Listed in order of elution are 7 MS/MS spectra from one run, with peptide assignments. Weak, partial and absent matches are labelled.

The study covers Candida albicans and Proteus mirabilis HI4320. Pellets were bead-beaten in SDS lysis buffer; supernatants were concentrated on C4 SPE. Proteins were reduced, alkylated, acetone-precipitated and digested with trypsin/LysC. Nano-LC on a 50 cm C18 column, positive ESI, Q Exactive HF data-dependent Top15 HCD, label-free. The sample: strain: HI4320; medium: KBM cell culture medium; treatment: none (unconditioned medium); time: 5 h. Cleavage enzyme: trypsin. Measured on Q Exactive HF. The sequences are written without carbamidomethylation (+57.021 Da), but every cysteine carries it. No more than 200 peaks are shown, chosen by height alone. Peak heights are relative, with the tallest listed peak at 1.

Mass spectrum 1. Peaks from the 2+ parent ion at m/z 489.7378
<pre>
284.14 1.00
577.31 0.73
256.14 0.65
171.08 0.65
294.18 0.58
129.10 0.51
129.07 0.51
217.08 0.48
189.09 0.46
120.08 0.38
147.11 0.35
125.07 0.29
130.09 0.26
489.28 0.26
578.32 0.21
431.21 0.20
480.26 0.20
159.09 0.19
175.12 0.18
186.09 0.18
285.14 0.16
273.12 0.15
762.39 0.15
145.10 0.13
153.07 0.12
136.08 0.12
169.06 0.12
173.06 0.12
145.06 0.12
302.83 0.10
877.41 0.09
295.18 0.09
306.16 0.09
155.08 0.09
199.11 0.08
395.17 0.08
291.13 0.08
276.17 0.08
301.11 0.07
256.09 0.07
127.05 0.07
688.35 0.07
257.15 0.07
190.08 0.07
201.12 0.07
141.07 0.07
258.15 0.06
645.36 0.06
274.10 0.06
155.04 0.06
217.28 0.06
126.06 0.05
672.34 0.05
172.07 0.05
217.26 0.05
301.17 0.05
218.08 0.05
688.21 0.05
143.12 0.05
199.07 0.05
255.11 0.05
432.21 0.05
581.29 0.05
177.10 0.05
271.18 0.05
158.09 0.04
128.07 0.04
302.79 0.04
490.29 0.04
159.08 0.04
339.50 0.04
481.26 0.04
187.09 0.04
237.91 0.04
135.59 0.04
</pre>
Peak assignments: 147.11: y1 +K, 294.18: y2 +F, 480.26: y3 +W, 577.31: y4 +P, 762.39: y6 +GQ, 877.41: y7 +D, 217.08: b2 +TD, 274.10: b3 +G, 129.10: y1-18, 130.09: y1-17, 276.17: y2-18, 688.35: y5-17, 199.07: b2-18, 256.09: b3-18, 189.09: a2, 301.11: internal DGQ, 431.21: internal PWF, 120.08: imm(F), 159.09: imm(W), 218.08: b2+i, 295.18: y2+i, 432.21: internal PWF+i, 481.26: y3+i, 578.32: y4+i
Peptide call: TDGQPWFK (very high, 99%)
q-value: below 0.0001; Protein's organism: Proteus mirabilis; Precursor neutral mass: 977.461 Da

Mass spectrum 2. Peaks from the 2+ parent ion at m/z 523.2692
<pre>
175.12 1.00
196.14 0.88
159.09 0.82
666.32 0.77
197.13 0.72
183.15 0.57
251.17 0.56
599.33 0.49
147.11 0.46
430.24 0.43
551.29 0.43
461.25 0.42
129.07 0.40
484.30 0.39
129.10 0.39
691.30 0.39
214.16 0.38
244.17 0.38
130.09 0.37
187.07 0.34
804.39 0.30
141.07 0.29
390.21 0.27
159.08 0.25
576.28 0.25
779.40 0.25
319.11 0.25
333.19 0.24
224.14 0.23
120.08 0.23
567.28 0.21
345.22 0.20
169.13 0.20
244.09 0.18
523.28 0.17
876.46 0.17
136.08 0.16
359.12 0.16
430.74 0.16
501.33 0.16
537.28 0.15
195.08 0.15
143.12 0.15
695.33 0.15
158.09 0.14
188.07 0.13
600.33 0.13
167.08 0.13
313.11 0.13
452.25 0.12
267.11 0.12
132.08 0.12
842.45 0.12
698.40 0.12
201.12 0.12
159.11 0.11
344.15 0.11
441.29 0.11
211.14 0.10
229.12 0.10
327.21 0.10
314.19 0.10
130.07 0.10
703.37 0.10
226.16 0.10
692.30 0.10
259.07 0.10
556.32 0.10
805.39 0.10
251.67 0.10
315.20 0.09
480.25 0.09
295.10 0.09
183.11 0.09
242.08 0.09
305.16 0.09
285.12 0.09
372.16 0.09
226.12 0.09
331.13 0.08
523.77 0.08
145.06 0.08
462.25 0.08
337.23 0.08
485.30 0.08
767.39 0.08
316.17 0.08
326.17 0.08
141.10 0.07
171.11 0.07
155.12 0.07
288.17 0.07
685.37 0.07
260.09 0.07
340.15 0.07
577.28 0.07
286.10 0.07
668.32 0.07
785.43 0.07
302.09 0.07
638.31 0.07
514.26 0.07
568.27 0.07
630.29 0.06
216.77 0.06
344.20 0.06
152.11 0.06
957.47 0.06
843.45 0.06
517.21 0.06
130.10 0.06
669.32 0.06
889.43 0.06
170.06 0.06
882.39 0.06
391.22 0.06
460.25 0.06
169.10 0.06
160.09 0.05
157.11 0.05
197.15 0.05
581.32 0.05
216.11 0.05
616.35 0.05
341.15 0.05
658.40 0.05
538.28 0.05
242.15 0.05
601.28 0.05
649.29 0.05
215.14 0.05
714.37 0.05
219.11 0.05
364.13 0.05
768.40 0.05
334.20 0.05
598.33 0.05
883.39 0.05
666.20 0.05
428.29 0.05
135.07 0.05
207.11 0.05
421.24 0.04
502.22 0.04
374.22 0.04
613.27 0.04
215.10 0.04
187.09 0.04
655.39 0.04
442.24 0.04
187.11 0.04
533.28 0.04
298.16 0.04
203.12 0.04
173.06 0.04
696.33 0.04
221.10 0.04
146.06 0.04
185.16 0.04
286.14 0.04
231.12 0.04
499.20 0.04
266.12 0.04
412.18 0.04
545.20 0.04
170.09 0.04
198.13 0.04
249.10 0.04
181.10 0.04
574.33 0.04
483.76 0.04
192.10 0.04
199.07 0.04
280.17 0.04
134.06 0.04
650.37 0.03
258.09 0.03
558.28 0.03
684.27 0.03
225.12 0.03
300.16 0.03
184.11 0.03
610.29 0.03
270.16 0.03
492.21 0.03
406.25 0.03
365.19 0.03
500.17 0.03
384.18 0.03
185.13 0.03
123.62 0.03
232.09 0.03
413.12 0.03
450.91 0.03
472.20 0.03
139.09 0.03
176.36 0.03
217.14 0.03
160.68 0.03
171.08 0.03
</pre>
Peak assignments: 147.11: y1 +K, 333.19: y2 +W, 390.21: y3 +G, 461.25: y4 +A, 576.28: y5 +D, 691.30: y6 +D, 804.39: y7 +L, 242.15: b2 +QI, 129.10: y1-18, 130.09: y1-17, 316.17: y2-17, 224.14: b2-18, 225.12: b2-17, 337.23: b3-18, 452.25: b4-18, 567.28: b5-18, 638.31: b6-18, 695.33: b7-18, 882.39: b8-17, 214.16: a2, 514.26: p-18(2+), 359.12: internal DDAG, 159.09: imm(W), 160.09: imm(W)+i, 334.20: y2+i, 391.22: y3+i, 462.25: y4+i, 577.28: y5+i, 692.30: y6+i, 696.33: b7-18+i, 805.39: y7+i, 883.39: b8-17+i
Peptide call: QILDDAGWK (very high, 99%)
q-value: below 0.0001; Protein's organism: Proteus mirabilis; Precursor neutral mass: 1044.524 Da

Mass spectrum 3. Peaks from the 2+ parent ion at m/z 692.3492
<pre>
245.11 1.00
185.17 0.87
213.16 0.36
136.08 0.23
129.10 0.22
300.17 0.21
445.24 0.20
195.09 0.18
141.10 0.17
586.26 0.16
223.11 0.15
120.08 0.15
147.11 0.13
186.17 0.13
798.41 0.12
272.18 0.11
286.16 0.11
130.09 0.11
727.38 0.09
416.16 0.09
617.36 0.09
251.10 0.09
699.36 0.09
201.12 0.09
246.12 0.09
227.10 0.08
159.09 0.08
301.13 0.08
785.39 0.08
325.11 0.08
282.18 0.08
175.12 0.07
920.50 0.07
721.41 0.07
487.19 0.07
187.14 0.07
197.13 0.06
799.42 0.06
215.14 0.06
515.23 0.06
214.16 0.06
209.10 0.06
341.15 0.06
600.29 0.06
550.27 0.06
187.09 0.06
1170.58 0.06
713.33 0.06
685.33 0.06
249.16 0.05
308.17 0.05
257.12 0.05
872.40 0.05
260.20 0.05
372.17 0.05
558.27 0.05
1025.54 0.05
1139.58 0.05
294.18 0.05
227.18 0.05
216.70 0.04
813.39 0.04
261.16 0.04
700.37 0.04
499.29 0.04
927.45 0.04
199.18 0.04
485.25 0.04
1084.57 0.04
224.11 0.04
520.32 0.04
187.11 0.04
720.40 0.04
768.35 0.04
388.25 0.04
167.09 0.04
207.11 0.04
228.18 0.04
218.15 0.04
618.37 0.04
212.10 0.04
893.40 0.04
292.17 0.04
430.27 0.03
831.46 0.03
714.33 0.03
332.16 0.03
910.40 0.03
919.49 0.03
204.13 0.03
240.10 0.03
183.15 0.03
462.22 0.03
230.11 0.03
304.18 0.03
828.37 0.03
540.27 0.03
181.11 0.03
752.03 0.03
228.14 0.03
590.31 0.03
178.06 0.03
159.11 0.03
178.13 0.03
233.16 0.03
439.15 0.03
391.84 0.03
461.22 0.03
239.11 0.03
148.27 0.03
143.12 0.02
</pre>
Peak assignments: 245.11: y2 +PE, 213.16: b2 +LV, 590.31: b5 +VDY, 727.38: b6 +H, 798.41: b7 +A, 1025.54: b9 +LN, 1139.58: b10 +N, 227.10: y2-18, 341.15: y3-18, 185.17: a2, 372.17: internal YHA, 485.25: internal YHAL, 487.19: internal DYHA, 515.23: internal VDYH, 136.08: imm(Y), 186.17: a2+i, 214.16: b2+i, 246.12: y2+i, 799.42: b7+i
Peptide call: LVVDYHALNNPE (very high, 99%)
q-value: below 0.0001; Protein's organism: Proteus mirabilis; Precursor neutral mass: 1382.684 Da

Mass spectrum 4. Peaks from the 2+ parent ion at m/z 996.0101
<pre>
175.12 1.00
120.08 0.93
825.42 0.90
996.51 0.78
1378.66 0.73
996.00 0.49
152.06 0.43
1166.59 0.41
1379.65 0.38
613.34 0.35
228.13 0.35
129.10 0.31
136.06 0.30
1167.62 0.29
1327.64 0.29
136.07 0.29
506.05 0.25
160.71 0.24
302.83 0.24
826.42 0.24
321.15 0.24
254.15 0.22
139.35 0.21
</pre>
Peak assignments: 175.12: y1 +R, 1166.59: y11, 1378.66: y13 +PD, 613.34: b6, 825.42: b8 +PD, 1327.64: b13, 321.15: y2-17, 254.15: b3-18, 228.13: internal LN, 136.07: imm(Y), 826.42: b8+i
Peptide call: GTLNARPDNGMLSVGVAYR (low, 60%)
Precursor neutral mass: 1990.006 Da

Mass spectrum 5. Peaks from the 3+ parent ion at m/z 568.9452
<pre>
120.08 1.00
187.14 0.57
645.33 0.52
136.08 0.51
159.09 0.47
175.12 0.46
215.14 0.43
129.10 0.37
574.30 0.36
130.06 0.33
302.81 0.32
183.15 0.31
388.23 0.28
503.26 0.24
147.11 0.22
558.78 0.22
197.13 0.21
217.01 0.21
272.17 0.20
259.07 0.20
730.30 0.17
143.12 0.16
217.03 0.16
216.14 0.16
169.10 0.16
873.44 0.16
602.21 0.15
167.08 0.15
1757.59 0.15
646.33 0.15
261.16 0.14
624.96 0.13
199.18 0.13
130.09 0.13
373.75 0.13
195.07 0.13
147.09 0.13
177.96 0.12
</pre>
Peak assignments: 175.12: y1 +R, 388.23: y3 +NV, 503.26: y4 +D, 574.30: y5 +A, 645.33: y6 +A, 873.44: y8 +DI, 215.14: b2 +TL, 197.13: b2-18, 187.14: a2, 159.09: imm(W), 216.14: b2+i
Peptide call: TLDSQTWDIAADNVR (very high, 99%)
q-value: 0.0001; Protein's organism: Proteus mirabilis; Precursor neutral mass: 1703.814 Da

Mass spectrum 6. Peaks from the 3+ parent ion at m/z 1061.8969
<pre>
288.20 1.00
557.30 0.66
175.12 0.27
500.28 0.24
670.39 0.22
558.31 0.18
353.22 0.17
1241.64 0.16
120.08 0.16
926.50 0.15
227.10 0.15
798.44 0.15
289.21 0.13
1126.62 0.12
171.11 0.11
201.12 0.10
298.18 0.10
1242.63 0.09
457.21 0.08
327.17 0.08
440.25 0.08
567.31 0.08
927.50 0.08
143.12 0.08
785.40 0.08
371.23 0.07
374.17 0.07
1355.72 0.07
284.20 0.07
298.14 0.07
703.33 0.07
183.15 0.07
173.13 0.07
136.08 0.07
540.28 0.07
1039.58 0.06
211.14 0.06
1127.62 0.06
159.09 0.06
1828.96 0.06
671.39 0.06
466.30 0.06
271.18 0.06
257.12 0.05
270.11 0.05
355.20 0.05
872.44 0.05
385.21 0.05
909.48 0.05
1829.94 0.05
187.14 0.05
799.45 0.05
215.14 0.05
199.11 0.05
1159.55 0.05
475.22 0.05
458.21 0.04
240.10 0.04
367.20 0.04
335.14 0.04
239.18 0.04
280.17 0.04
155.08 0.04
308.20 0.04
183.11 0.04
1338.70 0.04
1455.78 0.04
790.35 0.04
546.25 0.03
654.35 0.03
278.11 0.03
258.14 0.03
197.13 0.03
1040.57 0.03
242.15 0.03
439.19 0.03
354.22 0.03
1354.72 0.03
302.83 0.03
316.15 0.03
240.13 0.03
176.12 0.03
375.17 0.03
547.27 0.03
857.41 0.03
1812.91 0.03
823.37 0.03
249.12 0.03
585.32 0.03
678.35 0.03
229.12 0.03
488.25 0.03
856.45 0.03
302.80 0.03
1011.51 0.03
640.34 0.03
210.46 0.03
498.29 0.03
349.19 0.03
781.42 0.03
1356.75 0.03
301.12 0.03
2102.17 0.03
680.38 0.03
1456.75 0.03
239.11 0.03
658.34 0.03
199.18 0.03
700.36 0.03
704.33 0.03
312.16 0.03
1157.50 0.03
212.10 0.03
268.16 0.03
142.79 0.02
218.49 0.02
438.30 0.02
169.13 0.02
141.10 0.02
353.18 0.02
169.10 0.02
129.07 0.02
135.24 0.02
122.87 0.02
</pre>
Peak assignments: 175.12: y1 +R, 288.20: y2 +I, 500.28: y4 +PD, 557.30: y5 +G, 670.39: y6 +I, 798.44: y7 +Q, 926.50: y8 +Q, 1039.58: y9 +L, 1126.62: y10 +S, 1241.64: y11 +D, 1354.72: y12 +I, 1455.78: y13 +T, 1828.96: y16 +PEF, 171.11: b2 +GL, 284.20: b3 +L, 371.23: b4 +S, 1355.72: b14, 271.18: y2-17, 540.28: y5-17, 781.42: y7-17, 909.48: y8-17, 353.22: b4-18, 466.30: b5-18, 143.12: a2, 141.10: internal AP-28, 155.08: internal GP, 169.10: internal AP, 173.13: internal LS-28, 183.11: internal LS-18, 183.15: internal PL-28, 187.14: internal TI-28, 197.13: internal TI-18, 199.11: internal PE-28, 201.12: internal LS, 211.14: internal PL, 215.14: internal TI, 227.10: internal PE, 229.12: internal ID, 242.15: internal LQ, 249.12: internal FT, 257.12: internal QQ, 268.16: internal IGP, 270.11: internal GPD, 280.17: internal ISP-18, 298.14: internal EAP, 298.18: internal ISP, 374.17: internal PEF, 385.21: internal SISP, 475.22: internal PEFT, 498.29: internal PLSSL, 585.32: internal PLSSLS, 703.33: internal PEFTID, 120.08: imm(F), 176.12: y1+i, 289.21: y2+i, 354.22: b4-18+i, 375.17: internal PEF+i, 558.31: y5+i, 704.33: internal PEFTID+i, 799.45: y7+i, 927.50: y8+i, 1127.62: y10+i
Peptide call: GLLSISPLSSLSEAPEFTIDSLQQIGPDIR (very high, 99%)
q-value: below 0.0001; Protein's organism: Proteus mirabilis; Precursor neutral mass: 3182.669 Da

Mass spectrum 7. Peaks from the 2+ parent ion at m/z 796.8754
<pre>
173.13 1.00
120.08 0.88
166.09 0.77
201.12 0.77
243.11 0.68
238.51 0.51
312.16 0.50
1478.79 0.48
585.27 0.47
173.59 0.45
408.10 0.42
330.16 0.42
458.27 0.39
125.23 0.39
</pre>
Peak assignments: 166.09: y1 +F, 243.11: b2 +NQ, 585.27: b5 +DQV, 120.08: imm(F)
Peptide call: NQDQVDDLLESLGF (low, 60%)
Precursor neutral mass: 1591.736 Da